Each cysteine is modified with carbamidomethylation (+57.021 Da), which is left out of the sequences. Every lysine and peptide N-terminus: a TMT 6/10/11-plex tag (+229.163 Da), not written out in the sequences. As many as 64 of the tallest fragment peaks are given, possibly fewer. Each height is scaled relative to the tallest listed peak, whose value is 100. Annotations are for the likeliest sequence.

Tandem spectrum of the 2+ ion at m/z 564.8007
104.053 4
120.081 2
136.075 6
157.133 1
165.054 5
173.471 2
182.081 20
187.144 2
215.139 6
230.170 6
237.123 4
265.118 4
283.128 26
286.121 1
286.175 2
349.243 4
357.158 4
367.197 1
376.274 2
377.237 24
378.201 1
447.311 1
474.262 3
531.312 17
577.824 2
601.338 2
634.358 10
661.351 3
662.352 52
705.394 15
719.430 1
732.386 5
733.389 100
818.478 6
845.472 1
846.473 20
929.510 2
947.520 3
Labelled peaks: {"182.08": "y1 +Y", "283.13": "y2 +T", "377.24": "b1 +F", "531.31": "b3 +PG", "662.35": "b4 +M", "733.39": "b5 +A", "846.47": "b6 +I", "947.52": "b7 +T", "265.12": "y2-H2O", "378.20": "y3-H2O", "929.51": "b7-H2O", "349.24": "a1", "634.36": "a4", "705.39": "a5", "818.48": "a6", "187.14": "int. IT-CO", "215.14": "int. IT", "286.12": "int. PGM", "286.18": "int. AIT", "357.16": "int. PGMA", "104.05": "Imm-M", "120.08": "Imm-F", "136.08": "Imm-Y", "230.17": "cleaved tag"}
Proposed sequence: FPGMAITY
ID confidence: firm
Modified residues: only the fixed ones; Elemental formula: C51[13C]4H82N9[15N]O13S; Theoretical neutral mass: 1127.5888 Da; Precursor error: -1.7 ppm; Intensity explained: 91%; Bonds covered: 6 of 7; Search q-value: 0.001; Protein match: fumarate reductase (NADH) (CTHT_0054940, G0SBV6); Location: 130-137; Protein's organism: Chaetomium thermophilum; Neutral mass: 1127.587 Da; Termini: one end was not made by the enzyme; Order not shown by the fragments: P2-G3

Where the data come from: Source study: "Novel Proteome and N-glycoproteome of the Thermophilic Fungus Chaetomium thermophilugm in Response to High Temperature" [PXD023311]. The sample comes from Thermochaetoides thermophila. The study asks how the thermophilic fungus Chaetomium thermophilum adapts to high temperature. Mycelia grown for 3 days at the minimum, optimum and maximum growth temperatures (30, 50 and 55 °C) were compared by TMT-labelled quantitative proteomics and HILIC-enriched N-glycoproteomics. Digestion enzyme: trypsin. Data were collected with HCD fragmentation on Q Exactive Plus.